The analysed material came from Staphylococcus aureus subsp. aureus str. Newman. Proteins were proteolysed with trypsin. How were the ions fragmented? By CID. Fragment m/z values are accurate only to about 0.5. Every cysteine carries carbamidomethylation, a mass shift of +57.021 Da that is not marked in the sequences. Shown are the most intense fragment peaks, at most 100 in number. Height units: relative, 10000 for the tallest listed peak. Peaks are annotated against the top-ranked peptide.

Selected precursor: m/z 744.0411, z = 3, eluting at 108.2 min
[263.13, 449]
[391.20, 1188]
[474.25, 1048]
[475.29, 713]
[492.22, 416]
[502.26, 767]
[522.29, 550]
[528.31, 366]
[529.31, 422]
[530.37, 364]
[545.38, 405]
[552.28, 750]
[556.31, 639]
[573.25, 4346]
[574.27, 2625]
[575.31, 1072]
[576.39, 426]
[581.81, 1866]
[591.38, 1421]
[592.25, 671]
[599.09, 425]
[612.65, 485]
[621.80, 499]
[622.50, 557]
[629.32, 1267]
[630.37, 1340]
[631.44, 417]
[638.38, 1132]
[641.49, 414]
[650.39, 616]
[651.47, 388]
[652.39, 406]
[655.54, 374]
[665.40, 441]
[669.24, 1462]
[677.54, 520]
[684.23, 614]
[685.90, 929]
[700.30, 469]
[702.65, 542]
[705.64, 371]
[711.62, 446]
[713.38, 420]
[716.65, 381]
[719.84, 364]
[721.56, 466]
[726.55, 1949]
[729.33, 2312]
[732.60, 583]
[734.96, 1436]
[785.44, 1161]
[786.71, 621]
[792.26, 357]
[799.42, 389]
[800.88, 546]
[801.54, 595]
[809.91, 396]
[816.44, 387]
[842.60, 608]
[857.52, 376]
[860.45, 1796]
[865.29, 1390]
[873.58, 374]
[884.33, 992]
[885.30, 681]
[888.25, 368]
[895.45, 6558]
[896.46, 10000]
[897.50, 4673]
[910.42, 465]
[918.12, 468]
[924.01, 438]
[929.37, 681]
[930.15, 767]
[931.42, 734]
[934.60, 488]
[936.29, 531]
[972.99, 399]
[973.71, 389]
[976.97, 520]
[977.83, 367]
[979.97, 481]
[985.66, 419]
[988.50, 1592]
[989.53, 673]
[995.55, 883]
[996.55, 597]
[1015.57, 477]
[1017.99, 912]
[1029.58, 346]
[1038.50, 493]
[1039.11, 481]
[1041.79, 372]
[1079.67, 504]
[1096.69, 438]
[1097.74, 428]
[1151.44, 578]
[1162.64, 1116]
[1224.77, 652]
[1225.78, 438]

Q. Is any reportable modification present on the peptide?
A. Yes. On the peptide: a heavy SILAC label on K1 and a heavy SILAC label on K20.

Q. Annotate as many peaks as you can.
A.
y4 502.26
b5 552.28
y5 630.37
y5 isotope 631.44
b12++ 650.39
b6 665.40
b13++ 685.90
y6 729.33
y7 860.45
y8 931.42
b18++ 972.99
y9 988.50
y9 isotope 989.53
b10 1079.67

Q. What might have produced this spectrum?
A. K[Label:13C(6)15N(2)]EGNDISIITYGAMVQESMK[Label:13C(6)15N(2)]
Match confidence: 0.99
Other possibilities: -

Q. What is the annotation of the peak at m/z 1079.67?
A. Assignment for m/z 1079.67: b10, i.e. the first 10 residues (KEGNDISIIT), charge 1+.

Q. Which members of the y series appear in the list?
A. y4, y5, y6, y7, y8 and y9.

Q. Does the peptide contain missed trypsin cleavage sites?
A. Missed sites: 0.

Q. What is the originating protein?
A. Pyruvate dehydrogenase E1 component subunit beta (pdhB, P0A0A3), residues 200 to 219 (other genes whose proteins hold it: 2).